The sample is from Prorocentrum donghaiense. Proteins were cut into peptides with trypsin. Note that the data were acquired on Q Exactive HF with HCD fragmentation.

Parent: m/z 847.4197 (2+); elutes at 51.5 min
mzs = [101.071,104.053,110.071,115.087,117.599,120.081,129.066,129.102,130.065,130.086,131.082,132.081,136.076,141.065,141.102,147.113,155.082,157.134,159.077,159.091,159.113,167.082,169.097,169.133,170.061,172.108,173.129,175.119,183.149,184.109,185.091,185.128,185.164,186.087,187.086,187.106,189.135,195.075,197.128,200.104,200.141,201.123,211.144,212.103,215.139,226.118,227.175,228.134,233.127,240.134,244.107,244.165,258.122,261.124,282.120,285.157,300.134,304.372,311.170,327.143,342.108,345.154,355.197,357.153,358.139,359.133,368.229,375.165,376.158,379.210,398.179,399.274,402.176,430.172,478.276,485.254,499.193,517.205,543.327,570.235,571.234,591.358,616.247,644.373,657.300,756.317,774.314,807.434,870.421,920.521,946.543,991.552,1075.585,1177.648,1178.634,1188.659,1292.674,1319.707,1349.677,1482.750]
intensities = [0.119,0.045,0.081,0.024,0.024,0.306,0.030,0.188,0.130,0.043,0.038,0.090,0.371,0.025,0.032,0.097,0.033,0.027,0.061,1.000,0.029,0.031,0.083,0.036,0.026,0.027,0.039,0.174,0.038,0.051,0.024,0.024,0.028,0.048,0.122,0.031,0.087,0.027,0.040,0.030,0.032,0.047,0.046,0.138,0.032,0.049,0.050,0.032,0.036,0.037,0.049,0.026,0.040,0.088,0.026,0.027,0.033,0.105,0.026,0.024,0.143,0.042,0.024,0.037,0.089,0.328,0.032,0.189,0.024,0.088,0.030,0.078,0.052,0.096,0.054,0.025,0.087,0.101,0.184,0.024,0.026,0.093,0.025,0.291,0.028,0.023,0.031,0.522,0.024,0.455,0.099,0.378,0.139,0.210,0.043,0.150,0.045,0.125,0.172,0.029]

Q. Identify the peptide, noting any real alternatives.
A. SAWGDWALYTASPLR
Conf.: 0.99

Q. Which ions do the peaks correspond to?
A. 131.082 is a2 | 136.076 is immonium Y | 141.065 is b2-H2O | 157.134 is internal-AL-CO | 159.077 is b2 | 159.091 is immonium W | 167.082 is internal-SP-H2O | 175.119 is y1 | 183.149 is internal-PL-CO | 185.091 is internal-SP | 185.128 is internal-AL | 211.144 is internal-PL | 244.107 is internal-WG | 258.122 is internal-AW | 327.143 is b3-H2O | 345.154 is b3 | 359.133 is internal-WGD | 368.229 is y3-NH3 | 402.176 is b4 | 430.172 is internal-AWGD | 499.193 is b5-H2O | 517.205 is b5 | 543.327 is y5 | 644.373 is y6 | 756.317 is b7-H2O | 774.314 is b7 | 807.434 is y7 | 920.521 is y8 | 991.552 is y9 | 1177.648 is y10 | 1292.674 is y11 | 1349.677 is y12

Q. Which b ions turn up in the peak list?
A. b2, b3, b4, b5 and b7.